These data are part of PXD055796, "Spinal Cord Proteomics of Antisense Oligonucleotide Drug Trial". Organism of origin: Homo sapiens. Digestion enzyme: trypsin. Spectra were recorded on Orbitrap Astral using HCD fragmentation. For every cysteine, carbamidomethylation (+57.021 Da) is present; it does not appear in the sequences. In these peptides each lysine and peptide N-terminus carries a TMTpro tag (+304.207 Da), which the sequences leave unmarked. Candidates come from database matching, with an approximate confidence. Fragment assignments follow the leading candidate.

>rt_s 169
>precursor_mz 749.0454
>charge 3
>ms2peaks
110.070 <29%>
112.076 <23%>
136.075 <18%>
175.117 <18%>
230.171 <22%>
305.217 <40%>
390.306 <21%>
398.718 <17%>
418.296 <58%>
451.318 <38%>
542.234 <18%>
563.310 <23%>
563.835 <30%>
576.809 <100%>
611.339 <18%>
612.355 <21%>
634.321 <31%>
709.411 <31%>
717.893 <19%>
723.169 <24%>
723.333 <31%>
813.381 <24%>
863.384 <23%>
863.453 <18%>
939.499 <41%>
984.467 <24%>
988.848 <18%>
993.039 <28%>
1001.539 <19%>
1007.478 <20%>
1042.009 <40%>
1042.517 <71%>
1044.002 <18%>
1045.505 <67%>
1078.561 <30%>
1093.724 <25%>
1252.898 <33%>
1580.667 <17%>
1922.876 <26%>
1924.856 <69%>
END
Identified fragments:
y(1) 451.318
y(3) 709.411
y(5) 939.499
y(7)^2+ 576.809
y(8)^2+ 634.321
y(11)^2+ 813.381
b(1) 418.296
b(5) 863.453
y(6)-17 1078.561
a(1) 390.306
First choice: IAMENDDGRTEEEK
Estimated probability: 99%
Mods: only the fixed ones
Elemental formula: C80[13C]14H155N21[15N]4O35S
Error: -2.0 ppm
Backbone bonds with an ion: 8 of 13
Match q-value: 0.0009
Protein: Ataxin-2-like protein (ATXN2L, Q8WWM7)
Residues: 313-326
Precursor neutral mass: 2244.114 Da